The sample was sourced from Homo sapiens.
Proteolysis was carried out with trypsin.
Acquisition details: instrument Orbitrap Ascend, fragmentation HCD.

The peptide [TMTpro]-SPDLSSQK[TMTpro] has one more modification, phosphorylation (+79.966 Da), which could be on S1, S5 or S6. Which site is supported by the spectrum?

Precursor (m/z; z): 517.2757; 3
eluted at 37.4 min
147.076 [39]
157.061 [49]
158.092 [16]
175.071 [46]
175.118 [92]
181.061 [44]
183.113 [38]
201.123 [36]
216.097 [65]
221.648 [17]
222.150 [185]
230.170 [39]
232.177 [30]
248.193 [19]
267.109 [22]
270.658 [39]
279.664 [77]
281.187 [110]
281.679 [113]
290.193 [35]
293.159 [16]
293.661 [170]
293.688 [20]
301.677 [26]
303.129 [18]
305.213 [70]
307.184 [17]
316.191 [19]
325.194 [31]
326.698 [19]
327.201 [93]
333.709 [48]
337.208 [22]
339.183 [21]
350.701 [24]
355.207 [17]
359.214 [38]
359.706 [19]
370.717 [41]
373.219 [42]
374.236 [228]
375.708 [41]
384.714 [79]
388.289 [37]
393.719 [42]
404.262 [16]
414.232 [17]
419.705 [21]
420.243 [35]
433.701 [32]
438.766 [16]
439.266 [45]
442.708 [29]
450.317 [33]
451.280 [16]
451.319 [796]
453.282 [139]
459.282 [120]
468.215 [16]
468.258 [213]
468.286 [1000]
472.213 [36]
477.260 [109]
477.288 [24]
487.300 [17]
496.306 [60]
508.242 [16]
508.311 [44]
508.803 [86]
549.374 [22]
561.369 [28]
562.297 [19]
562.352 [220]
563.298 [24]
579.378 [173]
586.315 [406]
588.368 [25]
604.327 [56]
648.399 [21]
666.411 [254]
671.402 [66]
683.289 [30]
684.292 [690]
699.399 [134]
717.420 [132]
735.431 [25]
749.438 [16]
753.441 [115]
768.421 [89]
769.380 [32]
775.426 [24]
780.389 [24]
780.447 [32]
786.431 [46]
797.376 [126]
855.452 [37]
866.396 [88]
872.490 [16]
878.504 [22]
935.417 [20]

S1 is the site: [TMTpro]-S[Phospho]PDLSSQK[TMTpro]. Ion evidence (b3 at 684.292, y4 at 753.441 and b4 at 797.376) fits S1, not S5. The observation of y3 at 666.411, b3 at 684.292 and b4 at 797.376 is consistent with S1 and inconsistent with S6.

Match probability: 0.99
Assigned peaks:
147.076  internal SS-CO
157.061  internal SS-H2O
175.071  internal SS
183.113  internal LS-H2O
201.123  internal LS
216.097  internal SQ
281.679  y2-NH3^2
290.193  y2^2
303.129  internal SSQ
305.213  cleaved tag
325.194  y3-NH3^2
333.709  y3^2
451.319  y1
472.213  b1
561.369  y2-H2O
562.352  y2-NH3
579.378  y2
586.315  b3-H3PO4
648.399  y3-H2O
666.411  y3
684.292  b3
699.399  b4-H3PO4
735.431  y4-H2O
753.441  y4
769.380  a4
786.431  b5-H3PO4
797.376  b4
866.396  b5-H2O